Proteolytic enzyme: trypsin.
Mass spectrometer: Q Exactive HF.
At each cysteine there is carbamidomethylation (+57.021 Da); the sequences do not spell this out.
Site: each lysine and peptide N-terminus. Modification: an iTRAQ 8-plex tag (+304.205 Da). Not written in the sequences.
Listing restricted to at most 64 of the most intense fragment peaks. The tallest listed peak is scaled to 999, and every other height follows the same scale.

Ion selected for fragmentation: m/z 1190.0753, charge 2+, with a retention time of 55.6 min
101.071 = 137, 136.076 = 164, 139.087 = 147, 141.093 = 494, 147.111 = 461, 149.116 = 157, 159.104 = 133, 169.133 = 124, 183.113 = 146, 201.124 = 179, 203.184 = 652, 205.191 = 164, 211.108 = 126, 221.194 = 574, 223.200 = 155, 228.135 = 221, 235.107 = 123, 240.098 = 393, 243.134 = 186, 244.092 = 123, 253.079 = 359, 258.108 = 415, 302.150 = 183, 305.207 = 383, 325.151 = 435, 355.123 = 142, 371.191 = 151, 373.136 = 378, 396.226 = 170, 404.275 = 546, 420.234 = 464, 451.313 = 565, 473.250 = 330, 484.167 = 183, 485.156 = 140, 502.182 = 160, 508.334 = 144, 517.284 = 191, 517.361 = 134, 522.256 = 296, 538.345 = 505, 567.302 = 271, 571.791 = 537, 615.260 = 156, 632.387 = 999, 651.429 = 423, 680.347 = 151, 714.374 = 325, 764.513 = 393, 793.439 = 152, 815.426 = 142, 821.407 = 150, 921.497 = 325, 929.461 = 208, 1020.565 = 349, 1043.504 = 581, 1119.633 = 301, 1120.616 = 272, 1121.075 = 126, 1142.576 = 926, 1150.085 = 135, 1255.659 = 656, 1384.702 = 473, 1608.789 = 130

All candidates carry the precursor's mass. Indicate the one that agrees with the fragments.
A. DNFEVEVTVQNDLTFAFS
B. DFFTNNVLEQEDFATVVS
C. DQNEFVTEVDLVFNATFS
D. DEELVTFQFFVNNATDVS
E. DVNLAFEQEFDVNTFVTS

Candidate B: DFFTNNVLEQEDFATVVS. The b and y ions that match come to 1 for A, 9 for B, 1 for C, 1 for D and 1 for E.

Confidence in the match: high, 99%
Explained peaks: 420.234 b1; 567.302 b2; 714.374 b3; 815.426 b4; 929.461 b5; 1043.504 b6; 1142.576 b7; 1255.659 b8; 1384.702 b9; 355.123 int QED-H2O; 371.191 int LEQ; 373.136 int QED; 101.071 Q immonium